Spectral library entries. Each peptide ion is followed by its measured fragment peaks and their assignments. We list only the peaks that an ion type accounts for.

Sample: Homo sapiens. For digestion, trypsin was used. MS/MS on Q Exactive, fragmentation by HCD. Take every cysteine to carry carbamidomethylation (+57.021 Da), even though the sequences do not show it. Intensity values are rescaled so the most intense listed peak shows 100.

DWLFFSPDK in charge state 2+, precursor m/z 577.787
86.097/100 immonium L/I
274.121/57 a2
302.117/47 b2
120.082/40 immonium F
853.458/36 y7
359.195/34 y3
740.370/31 y6
446.223/21 y4
593.297/16 y5
284.106/15 b2-H2O
84.082/10 immonium K-NH3
159.094/6 immonium W
415.199/6 b3
Match probability: 0.99